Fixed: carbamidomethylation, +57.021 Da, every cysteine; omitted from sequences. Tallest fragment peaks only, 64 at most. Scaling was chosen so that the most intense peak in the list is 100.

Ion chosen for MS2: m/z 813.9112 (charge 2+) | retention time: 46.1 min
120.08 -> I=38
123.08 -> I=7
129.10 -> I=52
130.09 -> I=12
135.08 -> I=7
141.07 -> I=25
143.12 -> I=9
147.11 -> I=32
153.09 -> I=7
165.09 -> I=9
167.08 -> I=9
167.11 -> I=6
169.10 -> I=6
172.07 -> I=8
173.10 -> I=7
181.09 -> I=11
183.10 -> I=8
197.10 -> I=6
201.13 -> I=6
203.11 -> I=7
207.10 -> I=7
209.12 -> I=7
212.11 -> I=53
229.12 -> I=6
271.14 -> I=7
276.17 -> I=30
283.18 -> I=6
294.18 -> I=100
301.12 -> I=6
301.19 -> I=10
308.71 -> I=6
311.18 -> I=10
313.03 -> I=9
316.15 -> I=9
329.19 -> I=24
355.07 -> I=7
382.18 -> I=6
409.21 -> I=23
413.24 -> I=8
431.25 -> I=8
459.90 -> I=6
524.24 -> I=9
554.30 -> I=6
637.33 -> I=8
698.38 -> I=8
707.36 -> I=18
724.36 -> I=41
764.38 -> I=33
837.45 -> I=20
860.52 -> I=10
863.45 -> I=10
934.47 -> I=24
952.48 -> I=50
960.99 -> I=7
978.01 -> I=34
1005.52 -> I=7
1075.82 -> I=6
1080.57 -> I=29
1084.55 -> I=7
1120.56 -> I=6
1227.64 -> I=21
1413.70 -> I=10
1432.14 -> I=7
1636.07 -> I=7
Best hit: VNGEFKDLSLDDFK - secure, 99%
Modified residues: none
Calculated mass: 1625.7937 Da
Explained intensity: 60%
Bonds covered: 12 of 13
From protein: Thioredoxin-dependent peroxide reductase, mitochondrial (PRDX3, P30048)
Residues: 78-91
Residues the ladder does not order: S9-L10
Peak annotations: Imm-F at 120.08, y1-H2O at 129.10, y1-NH3 at 130.09, y1 at 147.11, internal NG at 172.07, b2-NH3 at 197.10, internal LS at 201.13, internal DL at 229.12, b3 at 271.14, y2-H2O at 276.17, y2 at 294.18, internal NGE at 301.12, internal DLS at 316.15, b4-H2O at 382.18, y3 at 409.21, y4 at 524.24, y12^2+ at 707.36, y6 at 724.36, y13^2+ at 764.38, y7 at 837.45, y8-H2O at 934.47, y8 at 952.48, y9 at 1080.57, y10 at 1227.64, y12 at 1413.70

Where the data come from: The sample originates from Homo sapiens. These are HCD spectra.